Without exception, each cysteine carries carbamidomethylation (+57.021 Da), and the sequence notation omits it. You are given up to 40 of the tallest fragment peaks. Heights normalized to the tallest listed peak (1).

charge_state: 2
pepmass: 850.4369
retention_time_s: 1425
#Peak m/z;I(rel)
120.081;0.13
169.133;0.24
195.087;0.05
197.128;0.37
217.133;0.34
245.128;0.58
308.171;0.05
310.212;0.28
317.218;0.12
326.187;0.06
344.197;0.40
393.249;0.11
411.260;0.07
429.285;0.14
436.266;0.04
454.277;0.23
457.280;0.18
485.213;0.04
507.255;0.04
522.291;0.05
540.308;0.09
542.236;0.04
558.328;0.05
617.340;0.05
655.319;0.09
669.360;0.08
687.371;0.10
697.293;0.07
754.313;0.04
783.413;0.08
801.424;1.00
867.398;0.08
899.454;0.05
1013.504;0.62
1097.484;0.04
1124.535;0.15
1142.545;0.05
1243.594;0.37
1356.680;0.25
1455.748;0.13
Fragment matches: [(317.218, "y3 +GLK"), (454.277, "y4 +H"), (617.340, "y5 +Y"), (801.424, "y7 +PS"), (1013.504, "y9 +PD"), (507.255, "y9 2+"), (1142.545, "y10 +E"), (1243.594, "y11 +T"), (1356.680, "y12 +L"), (1455.748, "y13 +V"), (245.128, "b2 +FP"), (344.197, "b3 +V"), (457.280, "b4 +L"), (558.328, "b5 +T"), (687.371, "b6 +E"), (899.454, "b8 +PD"), (436.266, "y4-H2O"), (783.413, "y7-H2O"), (1124.535, "y10-H2O"), (326.187, "b3-H2O"), (669.360, "b6-H2O"), (217.133, "a2"), (429.285, "a4"), (169.133, "int(PV-CO)"), (195.087, "int(HG)"), (197.128, "int(PV)"), (308.171, "int(HGL)"), (310.212, "int(PVL)"), (411.260, "int(PVLT)"), (485.213, "int(PSYH)"), (542.236, "int(PSYHG)"), (655.319, "int(PSYHGL)"), (697.293, "int(PDPSYH)"), (120.081, "Imm-F")]
Peptide matches: {"FPVLTEPDPSYHGLK": "very high, 99%"}
Modified residues: none
Calculated mass: 1698.8617 Da
Precursor mass error: -1.5 ppm
Backbone bonds with an ion: 9 of 14
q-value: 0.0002
From protein: O-acetylhomoserine/O-acetylserine sulfhydrylase (Cthe_1842, A3DGI4)
Neutral mass: 1698.859 Da
Residues the ladder does not order: F1-P2, P7-D8, P9-S10, G13-K15

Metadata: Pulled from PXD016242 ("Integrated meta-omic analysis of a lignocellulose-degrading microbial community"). Experimental condition: organism: SEM1b microbial consortium (Ruminiclostridium thermocellum, Coprothermobacter proteolyticus, Methanothermobacter thermautotrophicus and others); material: cells from culture; medium: spruce cellulose medium; time: 13 h. The protease here was trypsin. Fragmentation: HCD; instrument: Q Exactive.